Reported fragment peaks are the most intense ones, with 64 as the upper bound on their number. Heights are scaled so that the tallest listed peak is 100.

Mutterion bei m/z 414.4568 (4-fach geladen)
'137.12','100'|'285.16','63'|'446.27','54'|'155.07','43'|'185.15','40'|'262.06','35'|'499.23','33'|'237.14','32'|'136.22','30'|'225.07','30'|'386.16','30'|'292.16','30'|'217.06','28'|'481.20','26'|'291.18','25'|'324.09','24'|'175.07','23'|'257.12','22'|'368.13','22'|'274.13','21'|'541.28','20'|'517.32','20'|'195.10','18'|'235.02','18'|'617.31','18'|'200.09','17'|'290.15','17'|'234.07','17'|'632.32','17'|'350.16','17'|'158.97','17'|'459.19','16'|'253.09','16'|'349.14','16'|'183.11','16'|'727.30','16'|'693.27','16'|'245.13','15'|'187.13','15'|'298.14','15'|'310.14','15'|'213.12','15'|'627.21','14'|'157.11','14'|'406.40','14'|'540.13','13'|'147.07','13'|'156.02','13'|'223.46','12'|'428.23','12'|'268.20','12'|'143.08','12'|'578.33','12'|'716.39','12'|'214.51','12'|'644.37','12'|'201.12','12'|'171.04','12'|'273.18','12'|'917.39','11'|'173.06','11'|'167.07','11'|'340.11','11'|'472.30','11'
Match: FNLTYVSHDGDDK(+8)K(+8) (prob. 0.99)
PTMs: a heavy SILAC label on K13 and a heavy SILAC label on K14
Calculated monoisotopic mass: 1653.7969 Da
Precursor mass error: +0.7 ppm
Explained intensity: 26%
Cleavages seen: 7 of 13
Protein match: Threonine--tRNA ligase 1, cytoplasmic (TARS1, P26639)
Protein positions: 571-584
Species: Homo sapiens
Precursor neutral mass: 1653.798 Da
Peak assignments: imm. Y = 136.22, y1-H2O = 137.12, y1 = 155.07, a2 = 234.07, b2 = 262.06, y2-H2O = 273.18, y2-NH3 = 274.13, y2 = 291.18, y3 = 406.40, y8^2 or b4-NH3 = 459.19, y5 = 578.33, y6 = 693.27, y8 = 917.39

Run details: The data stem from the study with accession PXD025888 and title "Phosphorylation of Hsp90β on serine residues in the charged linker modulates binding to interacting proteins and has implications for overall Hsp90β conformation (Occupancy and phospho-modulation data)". Derived from Homo sapiens. Measured on Orbitrap Fusion. Fragment tolerance: 0.5 m/z.